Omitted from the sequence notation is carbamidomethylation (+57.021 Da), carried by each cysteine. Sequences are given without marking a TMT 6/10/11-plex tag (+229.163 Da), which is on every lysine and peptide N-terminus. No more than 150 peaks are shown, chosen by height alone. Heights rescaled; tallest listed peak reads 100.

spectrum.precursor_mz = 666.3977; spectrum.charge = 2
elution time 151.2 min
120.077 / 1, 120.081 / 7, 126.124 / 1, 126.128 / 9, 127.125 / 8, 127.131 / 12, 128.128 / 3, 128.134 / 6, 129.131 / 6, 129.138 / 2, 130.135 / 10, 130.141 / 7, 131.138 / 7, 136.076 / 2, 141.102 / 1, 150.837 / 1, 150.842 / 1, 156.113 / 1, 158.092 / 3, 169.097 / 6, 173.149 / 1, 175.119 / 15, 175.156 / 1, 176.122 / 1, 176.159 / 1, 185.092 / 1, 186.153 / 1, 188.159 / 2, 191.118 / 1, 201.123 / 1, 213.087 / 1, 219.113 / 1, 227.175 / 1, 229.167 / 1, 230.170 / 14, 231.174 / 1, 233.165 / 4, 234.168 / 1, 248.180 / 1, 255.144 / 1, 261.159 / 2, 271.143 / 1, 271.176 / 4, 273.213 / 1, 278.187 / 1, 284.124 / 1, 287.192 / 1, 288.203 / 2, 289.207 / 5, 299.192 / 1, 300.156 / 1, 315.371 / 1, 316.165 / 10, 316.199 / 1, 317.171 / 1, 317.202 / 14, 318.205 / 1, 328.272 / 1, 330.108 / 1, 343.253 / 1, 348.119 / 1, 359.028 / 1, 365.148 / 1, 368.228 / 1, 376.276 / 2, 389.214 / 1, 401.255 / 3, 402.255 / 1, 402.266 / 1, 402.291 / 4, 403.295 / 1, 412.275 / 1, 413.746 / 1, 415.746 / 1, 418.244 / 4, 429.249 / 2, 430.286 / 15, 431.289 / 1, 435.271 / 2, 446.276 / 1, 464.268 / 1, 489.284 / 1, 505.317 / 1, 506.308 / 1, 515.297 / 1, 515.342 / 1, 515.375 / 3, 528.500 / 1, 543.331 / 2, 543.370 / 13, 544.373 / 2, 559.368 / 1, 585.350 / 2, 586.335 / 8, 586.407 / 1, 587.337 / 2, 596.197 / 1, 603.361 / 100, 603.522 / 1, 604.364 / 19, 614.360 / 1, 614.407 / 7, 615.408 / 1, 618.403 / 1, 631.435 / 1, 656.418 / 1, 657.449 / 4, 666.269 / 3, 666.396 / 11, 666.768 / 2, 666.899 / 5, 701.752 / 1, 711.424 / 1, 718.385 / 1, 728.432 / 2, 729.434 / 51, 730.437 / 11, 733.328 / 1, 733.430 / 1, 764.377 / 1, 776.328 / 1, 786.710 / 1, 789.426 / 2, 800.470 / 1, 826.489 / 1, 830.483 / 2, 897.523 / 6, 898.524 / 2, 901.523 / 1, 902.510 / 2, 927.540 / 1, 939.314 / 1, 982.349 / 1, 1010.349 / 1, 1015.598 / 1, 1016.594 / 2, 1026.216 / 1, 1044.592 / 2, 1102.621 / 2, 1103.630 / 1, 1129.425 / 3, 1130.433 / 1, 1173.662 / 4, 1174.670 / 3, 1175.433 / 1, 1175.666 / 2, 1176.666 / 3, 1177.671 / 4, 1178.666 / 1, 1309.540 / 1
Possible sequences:
* SLLADPAFIR | 0.99
Precursor error: -0.2 ppm
Share of listed intensity explained: 85%
Cleavages seen: 9 of 9
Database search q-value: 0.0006
From protein: Branched-chain-amino-acid aminotransferase, mitochondrial (BCAT2, O15382)
Position in protein: 210-219
Species: Homo sapiens
Stretches of unproven order: none
Peaks accounted for: 120.081 (imm F); 126.124 (reporter); 126.128 (reporter); 127.125 (reporter); 127.131 (reporter); 128.128 (reporter); 128.134 (reporter); 129.131 (reporter); 129.138 (reporter); 130.135 (reporter); 130.141 (reporter); 131.138 (reporter); 141.102 (PA-CO internal); 158.092 (y1-NH3); 169.097 (PA internal); 175.119 (y1); 176.122 (y1 13C); 185.092 (DP-CO internal); 191.118 (AF-CO internal); 213.087 (DP internal); 219.113 (AF internal); 227.175 (LL internal); 230.170 (whole tag); 231.174 (whole tag 13C); 233.165 (FI-CO internal); 234.168 (FI-CO internal 13C); 261.159 (FI internal); 271.176 (y2-NH3); 284.124 (ADP internal); 288.203 (y2); 289.207 (a1); 300.156 (LAD internal); 316.165 (PAF internal); 317.171 (PAF internal 13C); 317.202 (b1); 318.205 (b1 13C); 402.291 (a2); 403.295 (a2 13C); 412.275 (b2-H2O); 418.244 (y3-NH3); 429.249 (PAFI internal); 430.286 (b2); 431.289 (b2 13C); 435.271 (y3); 489.284 (y4-NH3); 506.308 (y4); 515.375 (a3); 543.370 (b3); 544.373 (b3 13C); 586.335 (y5-NH3); 587.337 (y5-NH3 13C); 603.361 (y5); 604.364 (y5 13C); 614.407 (b4); 615.408 (b4 13C); 666.396 (precursor++); 666.899 (precursor++ 13C); 711.424 (b5-H2O); 718.385 (y6); 729.434 (b5); 730.437 (b5 13C); 789.426 (y7); 826.489 (b6); 897.523 (b7); 898.524 (b7 13C); 902.510 (y8); 1015.598 (y9); 1016.594 (a8); 1044.592 (b8)

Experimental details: Taxon: Homo sapiens. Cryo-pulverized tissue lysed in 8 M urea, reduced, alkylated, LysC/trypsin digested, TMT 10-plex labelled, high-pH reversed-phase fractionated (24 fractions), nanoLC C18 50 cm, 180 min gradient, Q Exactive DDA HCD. Conditions of this sample: material: lung tissue; clinical group: never-smoker lung adenocarcinoma without EGFR or ALK alteration; extract: tryptic peptides, high-pH reversed-phase fraction, global proteome; fraction: 10. The protease used was trypsin. Which instrument and fragmentation? Q Exactive and HCD.